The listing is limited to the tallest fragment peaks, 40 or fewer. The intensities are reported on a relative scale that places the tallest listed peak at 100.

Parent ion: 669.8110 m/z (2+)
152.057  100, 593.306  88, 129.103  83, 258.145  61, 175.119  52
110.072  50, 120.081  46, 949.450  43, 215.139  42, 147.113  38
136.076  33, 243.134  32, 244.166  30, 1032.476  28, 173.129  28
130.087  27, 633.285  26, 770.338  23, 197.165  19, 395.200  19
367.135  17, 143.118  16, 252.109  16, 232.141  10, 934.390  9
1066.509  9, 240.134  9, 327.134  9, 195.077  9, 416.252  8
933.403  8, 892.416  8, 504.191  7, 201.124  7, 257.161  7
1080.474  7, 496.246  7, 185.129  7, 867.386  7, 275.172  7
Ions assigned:
y1: 175.119
y2: 232.141
y3: 395.200
y4: 496.246
y5: 593.306
y8: 892.416
y9: 949.450
b2: 243.134
a2: 215.139
Imm-Y: 136.076
Sequences that fit:
1) IEM[Oxidation]GGNQPTYGR, firm
Chemical formula: C55H87N17O20S | Monoisotopic mass: 1337.6034 Da | Precursor mass error: +3.0 ppm | Backbone bonds with an ion: 8 of 11 | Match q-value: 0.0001 | Neutral mass: 1337.607 Da
Probable co-eluting peptide: SGIFYHNDEQK, 2+, precursor 669.31. Ions: y1 147.113, b3 258.145, y2 275.172, y5 633.285, y6 770.338, y7 933.403, y8 1080.474

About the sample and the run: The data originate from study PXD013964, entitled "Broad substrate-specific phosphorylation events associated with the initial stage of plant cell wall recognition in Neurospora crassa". The biological source of the sample is Neurospora crassa. Experimental condition: strain: FGSC 2489; genotype: wild type; medium: Vogel's salts, pre-grown on 2% sucrose; treatment: D-xylose; dose: 2 mM; time: 2 minute. Proteolytic enzyme: trypsin. Mass spectrometer used: Q Exactive.